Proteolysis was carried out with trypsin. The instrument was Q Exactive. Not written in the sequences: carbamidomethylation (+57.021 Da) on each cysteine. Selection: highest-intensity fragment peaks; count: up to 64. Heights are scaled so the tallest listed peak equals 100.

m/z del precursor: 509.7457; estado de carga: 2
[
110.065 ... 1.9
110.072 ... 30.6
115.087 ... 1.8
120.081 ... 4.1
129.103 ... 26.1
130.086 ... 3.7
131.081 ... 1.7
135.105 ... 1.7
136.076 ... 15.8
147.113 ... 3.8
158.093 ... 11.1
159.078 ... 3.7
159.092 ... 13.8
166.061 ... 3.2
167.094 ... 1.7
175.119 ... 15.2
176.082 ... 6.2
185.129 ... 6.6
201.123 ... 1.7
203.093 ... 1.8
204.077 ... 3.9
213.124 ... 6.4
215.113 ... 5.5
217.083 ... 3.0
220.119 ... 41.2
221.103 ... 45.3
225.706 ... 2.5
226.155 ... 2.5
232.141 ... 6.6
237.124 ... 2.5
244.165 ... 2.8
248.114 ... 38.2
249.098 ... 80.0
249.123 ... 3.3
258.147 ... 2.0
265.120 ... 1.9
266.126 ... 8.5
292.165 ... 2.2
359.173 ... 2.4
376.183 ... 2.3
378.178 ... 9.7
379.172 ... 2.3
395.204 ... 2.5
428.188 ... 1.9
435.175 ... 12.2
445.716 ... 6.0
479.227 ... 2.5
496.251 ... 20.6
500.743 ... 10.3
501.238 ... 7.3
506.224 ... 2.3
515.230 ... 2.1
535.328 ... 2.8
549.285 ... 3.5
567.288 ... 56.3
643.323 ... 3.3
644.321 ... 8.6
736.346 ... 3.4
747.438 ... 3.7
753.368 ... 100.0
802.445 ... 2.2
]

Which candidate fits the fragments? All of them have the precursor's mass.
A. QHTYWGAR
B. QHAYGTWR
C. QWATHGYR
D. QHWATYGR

Candidate D. Match counts for b and y ions: 4 for A, 4 for B, 3 for C and 8 for D.

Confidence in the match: firm
Marked peaks: 175.119: y1; 232.141: y2; 395.204: y3; 496.251: y4; 567.288: y5; 753.368: y6; 445.716: y7++; 266.126: b2; 158.093: y1-NH3; 215.113: y2-NH3; 378.178: y3-NH3; 479.227: y4-NH3; 736.346: y6-NH3; 248.114: b2-H2O; 249.098: b2-NH3; 435.175: b3-NH3; 500.743: parent-H2O++; 501.238: parent-NH3++; 237.124: internal TY-CO; 265.120: internal TY; 359.173: internal WAT; 110.072: immonium H; 136.076: immonium Y; 159.092: immonium W